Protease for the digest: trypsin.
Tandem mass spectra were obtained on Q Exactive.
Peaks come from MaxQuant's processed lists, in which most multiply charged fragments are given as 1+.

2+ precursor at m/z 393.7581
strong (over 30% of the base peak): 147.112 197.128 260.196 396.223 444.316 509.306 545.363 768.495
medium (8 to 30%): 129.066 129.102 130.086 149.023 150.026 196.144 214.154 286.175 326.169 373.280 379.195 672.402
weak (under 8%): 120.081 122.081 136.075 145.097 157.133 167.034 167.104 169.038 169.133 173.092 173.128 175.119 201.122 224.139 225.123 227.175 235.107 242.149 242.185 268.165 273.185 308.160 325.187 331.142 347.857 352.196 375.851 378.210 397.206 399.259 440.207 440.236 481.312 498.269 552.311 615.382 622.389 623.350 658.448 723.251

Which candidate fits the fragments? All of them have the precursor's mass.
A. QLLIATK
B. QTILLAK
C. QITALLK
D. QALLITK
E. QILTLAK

Answer: C
Matching b and y ions: 5 for A, 3 for B, 8 for C, 2 for D and 5 for E.

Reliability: very strong
Labelled peaks: 129.102: y1-H2O | 130.086: y1-NH3 | 145.097: int TA-CO | 147.112: y1 | 173.092: int TA | 214.154: a2 | 224.139: b2-H2O | 225.123: b2-NH3 | 227.175: int LL | 242.149: b2 | 242.185: y2-H2O | 260.196: y2 | 268.165: int ITA-H2O | 273.185: y5++ | 286.175: int ITA | 325.187: b3-H2O | 326.169: b3-NH3 | 373.280: y3 | 396.223: b4-H2O | 397.206: b4-NH3 | 399.259: int ITAL | 444.316: y4 | 509.306: b5-H2O | 545.363: y5 | 622.389: b6-H2O | 658.448: y6